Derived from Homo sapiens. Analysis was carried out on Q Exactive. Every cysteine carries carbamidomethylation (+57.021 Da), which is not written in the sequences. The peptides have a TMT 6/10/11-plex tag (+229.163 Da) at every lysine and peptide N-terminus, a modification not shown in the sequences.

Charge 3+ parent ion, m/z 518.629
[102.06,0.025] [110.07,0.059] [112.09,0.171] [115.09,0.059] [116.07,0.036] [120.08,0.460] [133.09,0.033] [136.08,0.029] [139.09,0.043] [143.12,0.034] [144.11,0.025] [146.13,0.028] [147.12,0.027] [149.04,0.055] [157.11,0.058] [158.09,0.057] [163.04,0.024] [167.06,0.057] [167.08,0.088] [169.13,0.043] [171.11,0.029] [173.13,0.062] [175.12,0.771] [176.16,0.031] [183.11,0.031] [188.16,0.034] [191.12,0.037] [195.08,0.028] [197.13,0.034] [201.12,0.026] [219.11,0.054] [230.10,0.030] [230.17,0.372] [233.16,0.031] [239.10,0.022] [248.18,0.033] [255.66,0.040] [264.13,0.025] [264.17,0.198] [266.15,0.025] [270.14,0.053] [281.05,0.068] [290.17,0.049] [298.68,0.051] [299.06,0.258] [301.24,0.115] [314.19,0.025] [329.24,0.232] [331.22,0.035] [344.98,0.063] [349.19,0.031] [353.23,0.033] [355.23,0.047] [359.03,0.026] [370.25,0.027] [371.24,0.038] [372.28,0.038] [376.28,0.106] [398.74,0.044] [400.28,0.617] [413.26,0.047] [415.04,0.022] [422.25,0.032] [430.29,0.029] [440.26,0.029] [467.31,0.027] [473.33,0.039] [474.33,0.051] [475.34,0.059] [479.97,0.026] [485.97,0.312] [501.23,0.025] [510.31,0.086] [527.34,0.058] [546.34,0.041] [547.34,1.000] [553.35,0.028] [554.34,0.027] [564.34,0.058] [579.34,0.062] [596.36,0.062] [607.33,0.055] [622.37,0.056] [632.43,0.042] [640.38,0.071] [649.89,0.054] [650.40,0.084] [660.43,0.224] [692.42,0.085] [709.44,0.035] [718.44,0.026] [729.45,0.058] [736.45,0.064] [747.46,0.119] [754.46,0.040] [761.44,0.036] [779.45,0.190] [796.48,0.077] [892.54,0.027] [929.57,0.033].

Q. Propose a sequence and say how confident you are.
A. VAFISLS(ph)PVRR
Confidence: 0.99

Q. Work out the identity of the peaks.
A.
- 112.09: imm R-NH3
- 120.08: imm F
- 157.11: y1-H2O
- 158.09: y1-NH3
- 169.13: int(PV-CO)
- 173.13: int(IS-CO)
- 175.12: y1
- 183.11: int(IS-H2O)
- 191.12: int(AF-CO)
- 197.13: int(PV)
- 201.12: int(IS)
- 219.11: int(AF)
- 230.17: tag ion
- 255.66: y4-NH3++
- 264.17: y4++
- 298.68: y5-H3PO4++
- 301.24: a1
- 314.19: y2-NH3
- 329.24: b1
- 331.22: y2
- 353.23: int(PVR)
- 355.23: y6-H3PO4++
- 372.28: a2
- 398.74: y7-H3PO4++
- 400.28: b2
- 413.26: y3-NH3
- 430.29: y3
- 485.97: parent-H3PO4+++
- 510.31: y4-NH3
- 527.34: y4
- 547.34: b3
- 564.34: y10-H3PO4++
- 596.36: y5-H3PO4
- 632.43: a4
- 660.43: b4
- 709.44: y6-H3PO4
- 729.45: b5-H2O
- 747.46: b5
- 796.48: y7-H3PO4
- 929.57: b7-H3PO4